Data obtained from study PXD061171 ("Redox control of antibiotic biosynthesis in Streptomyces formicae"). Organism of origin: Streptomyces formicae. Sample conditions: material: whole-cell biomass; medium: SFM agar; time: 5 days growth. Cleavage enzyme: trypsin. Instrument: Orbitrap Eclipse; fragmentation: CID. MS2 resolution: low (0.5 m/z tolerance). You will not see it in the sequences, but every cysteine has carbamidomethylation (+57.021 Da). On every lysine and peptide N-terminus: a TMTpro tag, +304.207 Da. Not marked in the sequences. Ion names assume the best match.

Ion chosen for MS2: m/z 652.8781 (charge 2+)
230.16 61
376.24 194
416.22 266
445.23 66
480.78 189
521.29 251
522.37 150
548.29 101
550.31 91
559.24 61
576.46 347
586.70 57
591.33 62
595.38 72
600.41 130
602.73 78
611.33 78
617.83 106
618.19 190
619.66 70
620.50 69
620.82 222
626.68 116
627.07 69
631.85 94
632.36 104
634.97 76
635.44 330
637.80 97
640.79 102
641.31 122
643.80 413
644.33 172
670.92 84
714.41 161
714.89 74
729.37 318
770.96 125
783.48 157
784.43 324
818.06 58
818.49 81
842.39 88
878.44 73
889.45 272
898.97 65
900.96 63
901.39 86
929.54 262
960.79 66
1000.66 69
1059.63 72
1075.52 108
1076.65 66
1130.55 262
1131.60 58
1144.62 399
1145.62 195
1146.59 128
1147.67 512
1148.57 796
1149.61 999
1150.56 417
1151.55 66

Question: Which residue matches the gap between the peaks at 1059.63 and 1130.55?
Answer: Subtraction gives 70.92, which matches the residue mass of alanine (A) (71.04).

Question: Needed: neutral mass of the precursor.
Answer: Neutral mass: 1303.742 Da; formula: (m/z − 1.00728) × 2.

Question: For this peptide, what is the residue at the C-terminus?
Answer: Residue: arginine (R).

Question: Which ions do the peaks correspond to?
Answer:
y(4)+: 416.22
y(6)+: 632.36
y(7)+: 729.37
y(8)+: 842.39
y(9)+: 929.54
b(1)+: 376.24
b(3)+: 576.46
b(6)+: 889.45
b(8)+: 1059.63
b(9)+: 1130.55
b(2)-H2O+: 445.23
a(3)+: 548.29
p-H2O++: 643.80
b(9)+ M+1: 1131.60

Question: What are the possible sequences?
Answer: ASLPSEAVAR
Conf.: confident
Alternative assignments: none

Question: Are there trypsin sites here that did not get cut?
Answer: Zero.

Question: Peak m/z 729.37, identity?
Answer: m/z 729.37, ion y(7)+, the last 7 residues (PSEAVAR), charge 1+.